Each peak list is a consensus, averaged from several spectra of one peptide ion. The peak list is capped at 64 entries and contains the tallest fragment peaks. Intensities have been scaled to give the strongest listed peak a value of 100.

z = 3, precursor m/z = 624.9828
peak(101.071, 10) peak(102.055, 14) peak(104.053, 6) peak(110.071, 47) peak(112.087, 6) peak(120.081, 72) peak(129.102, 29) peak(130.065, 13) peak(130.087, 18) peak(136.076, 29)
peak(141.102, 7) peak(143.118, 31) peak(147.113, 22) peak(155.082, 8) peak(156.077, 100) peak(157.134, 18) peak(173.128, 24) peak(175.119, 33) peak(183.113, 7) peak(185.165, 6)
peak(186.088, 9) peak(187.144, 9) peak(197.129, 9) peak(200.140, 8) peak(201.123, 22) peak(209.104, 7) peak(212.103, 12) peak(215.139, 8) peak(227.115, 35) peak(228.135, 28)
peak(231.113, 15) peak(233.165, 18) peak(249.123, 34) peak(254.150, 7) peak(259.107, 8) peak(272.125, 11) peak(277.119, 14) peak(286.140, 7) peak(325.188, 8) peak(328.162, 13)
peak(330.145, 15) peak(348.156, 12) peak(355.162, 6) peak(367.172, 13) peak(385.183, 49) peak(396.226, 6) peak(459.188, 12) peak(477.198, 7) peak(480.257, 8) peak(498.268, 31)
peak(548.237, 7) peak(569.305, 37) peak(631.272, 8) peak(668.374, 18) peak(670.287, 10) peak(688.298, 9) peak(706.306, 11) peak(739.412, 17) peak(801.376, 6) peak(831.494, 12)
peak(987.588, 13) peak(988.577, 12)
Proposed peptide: EFAEATGIDSLAVAIGTAH - 0.99
Chemical formula: C82H129N21O29
Backbone bonds with an ion: 13 of 18
Source protein: D-tagatose-1,6-bisphosphate aldolase subunit GatY (gatY, P0C8J6)
Identified fragments: y1 156.08 | imm F 120.08 | y4 385.18 | imm H 110.07 | y6 569.31 | y2 227.12 | a2 249.12 | y5 498.27 | int(SL-CO) 173.13 | int(SL) 201.12 | y7 668.37 | y8 739.41 | b3-H2O 330.15 | a1 102.06 | b2 277.12 | y3 328.16 | y4-H2O 367.17 | b3 348.16 | b4-H2O 459.19 | int(AEA) 272.13 | b7 706.31 | b7-H2O 688.30 | y5-H2O 480.26 | b2-H2O 259.11 | b6-H2O 631.27 | int(GID) 286.14 | b5 548.24 | y2-H2O 209.10 | int(SL-H2O) 183.11 | b4 477.20 | b8-H2O 801.38

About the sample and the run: Taxon: Escherichia coli. Ion dissociation was performed by HCD.